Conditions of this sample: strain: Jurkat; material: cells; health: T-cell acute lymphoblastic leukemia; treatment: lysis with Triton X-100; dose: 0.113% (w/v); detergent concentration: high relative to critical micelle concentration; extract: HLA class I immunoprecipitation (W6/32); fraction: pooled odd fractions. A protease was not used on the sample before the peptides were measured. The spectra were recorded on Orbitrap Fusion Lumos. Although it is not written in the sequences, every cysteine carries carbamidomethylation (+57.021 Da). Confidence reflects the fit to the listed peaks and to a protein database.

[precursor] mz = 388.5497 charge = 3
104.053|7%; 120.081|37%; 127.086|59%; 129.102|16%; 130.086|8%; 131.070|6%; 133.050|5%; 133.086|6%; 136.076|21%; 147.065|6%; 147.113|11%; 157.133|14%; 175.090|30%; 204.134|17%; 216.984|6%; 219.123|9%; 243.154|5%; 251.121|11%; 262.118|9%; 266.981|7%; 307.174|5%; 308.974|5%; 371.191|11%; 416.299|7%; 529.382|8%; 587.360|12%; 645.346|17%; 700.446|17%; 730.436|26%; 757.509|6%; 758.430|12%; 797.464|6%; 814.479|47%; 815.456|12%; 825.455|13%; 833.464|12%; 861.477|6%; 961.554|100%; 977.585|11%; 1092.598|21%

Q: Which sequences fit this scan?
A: AMFNIRNIGK
Probability: 0.99

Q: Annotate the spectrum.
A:
- 104.053: immonium M
- 120.081: immonium F
- 129.102: y1-H2O
- 130.086: y1-NH3
- 147.113: y1
- 175.090: a2
- 204.134: y2
- 262.118: int. FN
- 587.360: y5
- 700.446: y6
- 797.464: y7-NH3
- 814.479: y7
- 961.554: y8
- 1092.598: y9

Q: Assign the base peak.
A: What appears at m/z 961.554 is y8, namely the last 8 residues (FNIRNIGK), charge 1+.